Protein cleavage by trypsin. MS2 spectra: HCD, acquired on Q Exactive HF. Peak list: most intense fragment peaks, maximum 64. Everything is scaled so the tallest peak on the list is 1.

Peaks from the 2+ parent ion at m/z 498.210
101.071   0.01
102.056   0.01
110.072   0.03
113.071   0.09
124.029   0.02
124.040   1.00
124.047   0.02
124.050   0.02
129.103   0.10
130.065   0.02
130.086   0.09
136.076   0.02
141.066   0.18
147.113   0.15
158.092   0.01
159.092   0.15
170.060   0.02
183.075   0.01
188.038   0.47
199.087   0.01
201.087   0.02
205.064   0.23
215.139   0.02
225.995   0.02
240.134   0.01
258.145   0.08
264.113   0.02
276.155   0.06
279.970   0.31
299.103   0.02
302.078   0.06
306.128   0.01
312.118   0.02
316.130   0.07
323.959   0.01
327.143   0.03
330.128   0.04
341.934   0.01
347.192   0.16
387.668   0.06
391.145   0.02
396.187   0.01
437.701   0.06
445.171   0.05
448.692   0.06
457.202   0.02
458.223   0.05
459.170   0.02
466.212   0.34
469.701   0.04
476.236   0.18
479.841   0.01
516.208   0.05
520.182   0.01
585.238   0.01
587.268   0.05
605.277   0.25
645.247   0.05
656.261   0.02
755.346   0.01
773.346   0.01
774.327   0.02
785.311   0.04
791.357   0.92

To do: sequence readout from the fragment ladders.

The precursor's neutral mass is 994.405 Da, given m/z 498.210 and charge 2+.

In the y series, reading runs from the C-terminus and begins at water plus a proton (19.018):
y1 147.113: +128.095 = K
y2 276.155: +129.042 = E
y3 347.192: +71.037 = A
y4 476.236: +129.044 = E
y5 605.277: +129.041 = E
y6 791.357: +186.080 = W
Taking the last y ion from MH+ leaves 204.06 = a gap that could be G + M(+15.99)

b series, N-terminal end first, starting from the mass of a proton (1.007):
b2 205.064: +204.057 = a gap that could be G + M(+15.99)
b3 391.145: +186.081 = W
b4 520.182: +129.037 = E

Putting the steps together: (204.057 Da)WEEAEK. This is not a full sequence.

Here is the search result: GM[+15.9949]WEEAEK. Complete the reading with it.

204.057 = GM[+15.9949] (calculated 204.057)
The whole peptide comes to 994.407 Da, against 994.405 measured.

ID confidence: confident, 99%
Annotation: {"102.056": "immonium E", "129.103": "y1-H2O", "130.086": "y1-NH3", "141.066": "b2-CH4SO", "147.113": "y1", "159.092": "immonium W", "183.075": "int(EA-H2O)", "201.087": "int(EA)", "205.064": "b2", "258.145": "y2-H2O", "276.155": "y2", "312.118": "int(EEA-H2O)", "316.130": "int(WE)", "327.143": "b3-CH4SO", "330.128": "int(EEA)", "347.192": "y3", "387.668": "y6-NH3 2+", "391.145": "b3", "437.701": "y7-CH4SO 2+", "445.171": "int(WEE)", "458.223": "y4-H2O", "459.170": "int(EEAE)", "466.212": "parent-CH4SO 2+", "469.701": "y7 2+", "476.236": "y4", "516.208": "int(WEEA)", "520.182": "b4", "587.268": "y5-H2O", "605.277": "y5", "773.346": "y6-H2O", "774.327": "y6-NH3", "785.311": "b7-CH4SO", "791.357": "y6"}